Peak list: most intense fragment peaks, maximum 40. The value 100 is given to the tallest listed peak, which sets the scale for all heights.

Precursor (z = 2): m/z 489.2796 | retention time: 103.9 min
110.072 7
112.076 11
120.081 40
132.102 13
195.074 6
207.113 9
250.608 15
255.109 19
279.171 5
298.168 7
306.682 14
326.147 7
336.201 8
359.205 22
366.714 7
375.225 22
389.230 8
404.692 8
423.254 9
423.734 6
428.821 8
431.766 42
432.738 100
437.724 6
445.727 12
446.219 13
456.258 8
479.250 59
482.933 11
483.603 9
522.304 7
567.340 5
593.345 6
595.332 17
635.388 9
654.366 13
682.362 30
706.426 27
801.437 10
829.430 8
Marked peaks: y1 +L = 132.102; y2 +F = 279.171; y4 +RS = 522.304; y5 +L = 635.388; y6 +A = 706.426; y7++ +R = 431.766; b4 = 456.258; b5++ +R = 306.682; b7++ +SF = 423.734; y7-NH3++ = 423.254; b2-NH3 = 255.109; b3-NH3 = 326.147; b5-NH3 = 595.332; b5-NH3++ = 298.168; b6-NH3 = 682.362; b7-NH3 = 829.430; F immonium = 120.081
Rank 1: DRALRSFL
Probability: 0.99
Molecular formula: C43H72N14O12
Calculated mass: 976.5454 Da
Precursor error: -0.8 ppm
Intensity explained: 42%
Bonds covered: 7 of 7
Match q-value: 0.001
Taxon: Homo sapiens
Precursor neutral mass: 976.545 Da

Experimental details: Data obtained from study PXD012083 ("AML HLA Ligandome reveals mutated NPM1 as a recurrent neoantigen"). Taxonomy: Homo sapiens. Digestion enzyme: none used. Fragmentation method: HCD.